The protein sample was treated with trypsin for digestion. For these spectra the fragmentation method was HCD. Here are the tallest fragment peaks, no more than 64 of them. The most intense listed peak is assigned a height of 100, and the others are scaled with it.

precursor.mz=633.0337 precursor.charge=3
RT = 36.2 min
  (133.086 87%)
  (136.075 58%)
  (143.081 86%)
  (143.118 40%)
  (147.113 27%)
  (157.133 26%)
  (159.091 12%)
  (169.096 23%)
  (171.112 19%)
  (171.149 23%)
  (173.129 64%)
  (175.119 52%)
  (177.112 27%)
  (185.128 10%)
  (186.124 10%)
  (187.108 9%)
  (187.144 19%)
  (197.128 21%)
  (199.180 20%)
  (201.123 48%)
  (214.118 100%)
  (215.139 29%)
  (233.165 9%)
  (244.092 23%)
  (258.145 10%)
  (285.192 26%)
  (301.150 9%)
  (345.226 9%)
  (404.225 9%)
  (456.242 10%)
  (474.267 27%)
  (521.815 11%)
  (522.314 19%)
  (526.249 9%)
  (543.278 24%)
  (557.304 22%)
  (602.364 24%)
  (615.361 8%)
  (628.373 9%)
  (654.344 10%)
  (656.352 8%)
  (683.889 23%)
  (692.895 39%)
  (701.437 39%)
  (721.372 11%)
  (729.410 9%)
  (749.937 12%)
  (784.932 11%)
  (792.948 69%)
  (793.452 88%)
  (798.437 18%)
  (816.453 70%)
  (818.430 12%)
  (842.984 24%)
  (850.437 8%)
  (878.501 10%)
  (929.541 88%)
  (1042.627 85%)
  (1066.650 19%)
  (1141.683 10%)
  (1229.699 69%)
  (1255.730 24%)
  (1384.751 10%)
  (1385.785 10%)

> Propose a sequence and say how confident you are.
- AAAVSLENVLLDVKELGR | 0.99

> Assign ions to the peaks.
y1+ 175.119
y3+ 345.226
y4+ 474.267
y5+ 602.364
y6+ 701.437
y7+ 816.453
y8+ 929.541
y9+ 1042.627
y9++ 521.815
y10+ 1141.683
y11+ 1255.730
y11++ 628.373
y12++ 692.895
y14++ 792.948
b2+ 143.081
b3+ 214.118
y7-H2O+ 798.437
y12-H2O++ 683.889
a3+ 186.124
internal-AV-CO 143.118
internal-VS-H2O 169.096
internal-AV 171.112
internal-SL-CO 173.129
internal-VS 187.108
internal-SL 201.123
internal-EN 244.092
internal-KE 258.145
internal-LENV 456.242
y14++ isotope 793.452

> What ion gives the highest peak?
That peak, m/z 214.118, is b3+: the first 3 residues (AAA), charge 1+.

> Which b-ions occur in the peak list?
b2 and b3.

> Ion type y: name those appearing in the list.
y1, y3, y4, y5, y6, y7, y8, y9, y10, y11, y12 and y14.